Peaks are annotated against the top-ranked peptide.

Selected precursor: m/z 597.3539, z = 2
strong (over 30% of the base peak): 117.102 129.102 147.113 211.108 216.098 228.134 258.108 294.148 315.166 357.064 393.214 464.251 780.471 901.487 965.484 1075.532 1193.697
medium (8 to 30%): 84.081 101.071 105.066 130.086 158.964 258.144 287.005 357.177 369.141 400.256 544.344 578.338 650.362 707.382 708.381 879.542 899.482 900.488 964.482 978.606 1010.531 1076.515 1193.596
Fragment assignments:
ion	m/z
b2	216.098
y7	780.471
b3	315.166
y1-H2O	129.102
y1	147.113
precursor	1193.697
immonium Q	101.071
y8	879.542
y5	544.344
immonium K-NH3	84.081
b6	650.362
y9	978.606
y2-NH3	258.144
b7	707.382
y1-NH3	130.086
Peptide candidates:
1. SQVVHVGIVQK, probability 99%
Modifications: none
Formula: C53H92N16O15
Calculated monoisotopic mass: 1192.6928 Da
From protein: Small ribosomal subunit protein uS5 (rps5p, A0A060HQ02)
Position in protein: 57-67
Species: Nitrososphaera viennensis
Measured neutral mass: 1192.693 Da

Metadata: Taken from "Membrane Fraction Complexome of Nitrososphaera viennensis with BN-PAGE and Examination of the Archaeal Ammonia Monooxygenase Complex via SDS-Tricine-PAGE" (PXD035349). Organism(s): Nitrososphaera viennensis EN76. Sample conditions: strain: EN76; material: membrane fraction; medium: freshwater medium with ammonium chloride and pyruvate; setting: continuous bioreactor culture; extract: n-dodecyl-beta-D-maltoside solubilised membrane proteins, gel bands. Peptides were generated by digestion with trypsin. MS/MS acquired on Q Exactive HF. Where isotope peaks gave a fragment's charge, it was converted to its singly charged m/z.